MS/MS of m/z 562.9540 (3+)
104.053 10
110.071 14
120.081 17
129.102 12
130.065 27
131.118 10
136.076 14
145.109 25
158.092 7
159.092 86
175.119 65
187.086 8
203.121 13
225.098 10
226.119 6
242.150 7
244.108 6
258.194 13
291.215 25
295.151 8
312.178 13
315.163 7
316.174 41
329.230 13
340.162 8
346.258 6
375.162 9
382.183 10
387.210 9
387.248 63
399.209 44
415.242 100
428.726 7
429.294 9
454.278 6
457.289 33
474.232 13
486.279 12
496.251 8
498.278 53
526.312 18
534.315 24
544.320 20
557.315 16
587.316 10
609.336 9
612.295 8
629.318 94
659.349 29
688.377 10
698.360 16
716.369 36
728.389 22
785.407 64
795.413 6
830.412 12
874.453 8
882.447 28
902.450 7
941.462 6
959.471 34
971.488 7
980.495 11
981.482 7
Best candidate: (+144.10)-LAQSN(+0.98)GWGVMVSHR
Confidence: high
Calculated monoisotopic mass: 1685.8430 Da; Error: -1.7 ppm; Cleavages seen: 13 of 13; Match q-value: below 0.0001; Neutral mass: 1685.840 Da; Residues the ladder does not order: none
Fragment assignments: {"104.053": "immonium M", "110.071": "immonium H", "145.109": "cleaved tag", "158.092": "y1-NH3", "159.092": "immonium W", "175.119": "y1", "225.098": "int. SH", "244.108": "int. GW", "258.194": "b1", "295.151": "y2-NH3", "312.178": "y2", "315.163": "y5^2+", "329.230": "b2", "382.183": "y3-NH3", "399.209": "y3", "429.294": "a3", "457.289": "b3", "498.278": "y4", "526.312": "b4-H2O", "544.320": "b4", "612.295": "y5-NH3", "629.318": "y5", "659.349": "b5", "688.377": "a6", "698.360": "b6-H2O", "716.369": "b6", "728.389": "y6", "785.407": "y7", "874.453": "a7", "902.450": "b7", "941.462": "b8-H2O", "959.471": "b8", "971.488": "y8"}

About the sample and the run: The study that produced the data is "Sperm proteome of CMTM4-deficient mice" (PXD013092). The sample is from Mus musculus. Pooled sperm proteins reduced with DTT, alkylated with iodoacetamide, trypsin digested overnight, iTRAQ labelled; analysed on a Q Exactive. Recorded for this sample: material: sperm; itraq mix: Cmtm4 knockout and wild type. Protease used: trypsin. Note that the instrument was Q Exactive.